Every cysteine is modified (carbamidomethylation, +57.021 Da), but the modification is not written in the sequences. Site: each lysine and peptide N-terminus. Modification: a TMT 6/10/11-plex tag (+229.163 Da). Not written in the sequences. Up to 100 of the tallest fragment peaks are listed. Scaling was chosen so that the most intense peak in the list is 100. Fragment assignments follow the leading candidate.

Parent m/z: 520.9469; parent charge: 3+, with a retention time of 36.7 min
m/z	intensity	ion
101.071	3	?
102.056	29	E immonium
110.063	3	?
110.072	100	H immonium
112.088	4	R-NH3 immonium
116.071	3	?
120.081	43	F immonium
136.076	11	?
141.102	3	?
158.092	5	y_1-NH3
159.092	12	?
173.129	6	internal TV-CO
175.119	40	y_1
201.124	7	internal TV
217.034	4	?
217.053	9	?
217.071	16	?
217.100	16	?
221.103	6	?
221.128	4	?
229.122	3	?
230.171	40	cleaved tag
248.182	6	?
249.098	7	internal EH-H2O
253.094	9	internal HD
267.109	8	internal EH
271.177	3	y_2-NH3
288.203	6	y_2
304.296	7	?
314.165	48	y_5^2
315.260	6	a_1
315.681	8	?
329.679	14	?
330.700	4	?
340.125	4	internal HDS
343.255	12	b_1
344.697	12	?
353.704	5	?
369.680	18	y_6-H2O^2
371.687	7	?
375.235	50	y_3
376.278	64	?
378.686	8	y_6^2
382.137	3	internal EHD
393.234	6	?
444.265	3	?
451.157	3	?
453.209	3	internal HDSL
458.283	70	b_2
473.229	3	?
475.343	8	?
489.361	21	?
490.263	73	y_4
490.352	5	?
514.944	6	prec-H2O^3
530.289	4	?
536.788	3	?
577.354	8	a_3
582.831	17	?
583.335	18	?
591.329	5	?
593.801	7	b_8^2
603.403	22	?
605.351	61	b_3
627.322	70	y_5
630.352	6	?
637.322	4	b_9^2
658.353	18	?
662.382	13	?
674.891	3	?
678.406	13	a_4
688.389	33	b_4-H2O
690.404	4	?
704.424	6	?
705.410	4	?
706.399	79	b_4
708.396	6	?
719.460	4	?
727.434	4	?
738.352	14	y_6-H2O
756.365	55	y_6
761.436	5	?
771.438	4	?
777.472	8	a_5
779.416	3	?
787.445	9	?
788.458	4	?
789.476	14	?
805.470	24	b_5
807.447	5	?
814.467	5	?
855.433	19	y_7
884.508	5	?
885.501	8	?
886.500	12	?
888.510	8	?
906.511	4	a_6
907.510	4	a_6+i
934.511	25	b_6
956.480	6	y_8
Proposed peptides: {"LDFTVEHDSLR": 0.99}
Mods: only the fixed ones
Calculated mass: 1559.8147 Da
Precursor mass error: +2.7 ppm
Intensity explained: 68%
Bonds covered: 10 of 10
Protein match: Nodal modulator 1 (Nomo1, D3ZSA9)
Protein positions: 301-311
Neutral mass: 1559.819 Da
Order not fixed by the main ion series: none

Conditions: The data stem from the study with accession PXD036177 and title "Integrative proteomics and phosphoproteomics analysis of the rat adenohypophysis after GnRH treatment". In terms of species, the sample is from Rattus norvegicus. For digestion, trypsin was used. Instrument: Q Exactive HF, HCD.